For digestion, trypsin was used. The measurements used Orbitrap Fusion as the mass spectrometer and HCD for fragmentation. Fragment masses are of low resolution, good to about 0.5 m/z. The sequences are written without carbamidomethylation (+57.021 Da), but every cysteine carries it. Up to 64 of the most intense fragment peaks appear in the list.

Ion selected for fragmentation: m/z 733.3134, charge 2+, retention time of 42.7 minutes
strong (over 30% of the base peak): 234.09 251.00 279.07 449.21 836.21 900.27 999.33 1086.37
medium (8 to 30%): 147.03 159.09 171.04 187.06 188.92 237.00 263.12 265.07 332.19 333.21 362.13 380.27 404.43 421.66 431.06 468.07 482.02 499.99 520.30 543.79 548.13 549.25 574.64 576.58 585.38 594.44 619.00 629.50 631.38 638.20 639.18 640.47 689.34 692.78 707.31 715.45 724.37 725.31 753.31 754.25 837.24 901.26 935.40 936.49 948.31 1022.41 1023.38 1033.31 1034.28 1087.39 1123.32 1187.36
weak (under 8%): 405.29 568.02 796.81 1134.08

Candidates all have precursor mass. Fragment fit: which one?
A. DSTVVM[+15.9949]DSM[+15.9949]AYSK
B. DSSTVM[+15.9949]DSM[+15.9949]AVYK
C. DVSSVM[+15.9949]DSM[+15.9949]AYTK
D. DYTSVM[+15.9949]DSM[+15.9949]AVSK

Choice D (DYTSVM[+15.9949]DSM[+15.9949]AVSK).

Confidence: firm, 99%
What each peak is:
| m/z | ion |
|---|---|
| 147.03 | y1 |
| 234.09 | y2 |
| 333.21 | y3 |
| 638.20 | y6 |
| 753.31 | y7 |
| 900.27 | y8 |
| 999.33 | y9 |
| 1086.37 | y10 |
| 543.79 | y10++ |
| 1187.36 | y11 |
| 594.44 | y11++ |
| 279.07 | b2 |
| 362.13 | b3-H2O |
| 449.21 | b4-H2O |
| 548.13 | b5-H2O |
| 251.00 | a2 |
| 1034.28 | a9 |
| 724.37 | prec-H2O++ |
| 639.18 | y6 isotope |
| 754.25 | y7 isotope |
| 901.26 | y8 isotope |
| 1087.39 | y10 isotope |